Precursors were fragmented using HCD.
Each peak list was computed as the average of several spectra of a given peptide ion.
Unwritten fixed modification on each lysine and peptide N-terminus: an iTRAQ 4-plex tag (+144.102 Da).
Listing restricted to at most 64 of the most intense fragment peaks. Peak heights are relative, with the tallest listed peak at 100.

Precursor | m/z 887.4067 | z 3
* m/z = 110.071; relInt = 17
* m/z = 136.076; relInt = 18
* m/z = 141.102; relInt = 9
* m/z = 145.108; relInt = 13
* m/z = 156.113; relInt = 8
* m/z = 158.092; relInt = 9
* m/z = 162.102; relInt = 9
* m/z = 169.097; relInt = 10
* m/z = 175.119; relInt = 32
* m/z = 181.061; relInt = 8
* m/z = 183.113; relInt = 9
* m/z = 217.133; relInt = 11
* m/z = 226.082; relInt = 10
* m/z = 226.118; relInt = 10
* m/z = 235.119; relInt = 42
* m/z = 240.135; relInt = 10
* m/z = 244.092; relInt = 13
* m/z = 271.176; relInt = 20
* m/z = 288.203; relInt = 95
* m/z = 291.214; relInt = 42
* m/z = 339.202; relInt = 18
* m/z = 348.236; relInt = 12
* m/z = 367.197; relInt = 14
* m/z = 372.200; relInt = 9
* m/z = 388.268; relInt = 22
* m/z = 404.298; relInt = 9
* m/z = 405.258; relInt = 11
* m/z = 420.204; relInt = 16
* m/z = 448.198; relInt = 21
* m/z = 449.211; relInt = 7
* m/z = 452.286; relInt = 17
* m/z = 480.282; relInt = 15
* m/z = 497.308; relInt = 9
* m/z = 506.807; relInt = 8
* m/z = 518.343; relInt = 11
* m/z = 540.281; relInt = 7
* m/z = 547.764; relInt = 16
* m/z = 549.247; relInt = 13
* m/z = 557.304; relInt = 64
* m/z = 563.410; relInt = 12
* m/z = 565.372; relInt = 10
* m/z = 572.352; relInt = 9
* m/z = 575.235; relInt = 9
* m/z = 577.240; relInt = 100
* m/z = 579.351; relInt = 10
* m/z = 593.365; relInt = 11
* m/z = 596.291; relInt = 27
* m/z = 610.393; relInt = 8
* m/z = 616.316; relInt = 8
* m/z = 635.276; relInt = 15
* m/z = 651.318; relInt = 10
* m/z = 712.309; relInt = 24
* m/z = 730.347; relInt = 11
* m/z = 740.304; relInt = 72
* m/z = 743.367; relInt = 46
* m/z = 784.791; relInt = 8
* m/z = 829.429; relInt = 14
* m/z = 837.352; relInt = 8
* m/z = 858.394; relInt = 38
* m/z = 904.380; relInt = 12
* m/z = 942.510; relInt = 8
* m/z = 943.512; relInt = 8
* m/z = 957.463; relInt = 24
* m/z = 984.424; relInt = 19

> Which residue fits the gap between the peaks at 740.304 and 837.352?
The spacing of 97.048 matches proline (P), whose residue mass is 97.053.

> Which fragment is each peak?
- 175.119: y(1) +R
- 288.203: y(2) +L
- 557.304: y(5) +PGD
- 743.367: y(7) +GE
- 858.394: y(8) +D
- 957.463: y(9) +V
- 547.764: y(10)(2+) +H
- 596.291: y(11)(2+) +P
- 448.198: b(3) +DGM
- 577.240: b(4) +E
- 740.304: b(5) +Y
- 837.352: b(6) +P
- 984.424: b(7) +F
- 158.092: y(1)-NH3
- 271.176: y(2)-NH3
- 540.281: y(5)-NH3
- 420.204: a(3)
- 549.247: a(4)
- 712.309: a(5)
- 226.082: int(GEG-H2O)
- 235.119: int(PH)
- 244.092: int(GEG)
- 449.211: int(PHVD)
- 635.276: int(PHVDGE)
- 110.071: Imm-H
- 136.076: Imm-Y
- 145.108: whole tag

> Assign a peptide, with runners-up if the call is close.
* DGMEYPFIGEGEPHVDGEPGDLR - confident

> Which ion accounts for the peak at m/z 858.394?
Peak at m/z 858.394, assigned y(8): the last 8 residues (DGEPGDLR), charge 1+.